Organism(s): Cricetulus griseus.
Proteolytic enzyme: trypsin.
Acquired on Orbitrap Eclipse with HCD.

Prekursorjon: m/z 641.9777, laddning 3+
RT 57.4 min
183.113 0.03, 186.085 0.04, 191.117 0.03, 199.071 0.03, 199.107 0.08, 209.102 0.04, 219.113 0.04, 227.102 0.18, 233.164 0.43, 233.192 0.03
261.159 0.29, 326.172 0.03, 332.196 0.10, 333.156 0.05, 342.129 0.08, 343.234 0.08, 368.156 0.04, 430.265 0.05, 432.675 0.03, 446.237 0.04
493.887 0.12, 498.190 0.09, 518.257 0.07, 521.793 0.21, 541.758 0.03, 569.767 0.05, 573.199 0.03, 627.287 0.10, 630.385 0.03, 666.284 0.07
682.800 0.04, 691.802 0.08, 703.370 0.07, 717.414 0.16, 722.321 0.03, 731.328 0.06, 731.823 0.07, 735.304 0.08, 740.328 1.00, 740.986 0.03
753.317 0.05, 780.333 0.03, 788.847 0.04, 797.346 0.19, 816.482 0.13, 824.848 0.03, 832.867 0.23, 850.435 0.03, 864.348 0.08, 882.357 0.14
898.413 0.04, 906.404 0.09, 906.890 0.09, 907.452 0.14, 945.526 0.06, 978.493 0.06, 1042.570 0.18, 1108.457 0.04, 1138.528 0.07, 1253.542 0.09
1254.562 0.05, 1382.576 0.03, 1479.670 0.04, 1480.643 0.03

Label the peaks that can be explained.
521.793 y10++, 1042.570 y10, 717.414 y7, 882.357 b9, 816.482 y8, 498.190 b5, 735.304 b8-H2O, 343.234 y3, 864.348 b9-H2O, 666.284 b7, 945.526 y9, 430.265 y4, 753.317 b8, 209.102 b2, 1108.457 b11, 368.156 b8-H2O++, 326.172 int(PEV), 432.675 b9-H2O++, 630.385 y6

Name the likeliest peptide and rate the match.
AHSDSPASEPEVSSLSPVK, probability 99%
Further peaks fit a co-eluting peptide: IFANPEDC(cam)AGFGKGENAK/3 at m/z 642.30, with 261.159 b2, 332.196 b3, 446.237 b4, 518.257 y5, 703.370 y7, 850.435 y8, 978.493 y10, 1138.528 y11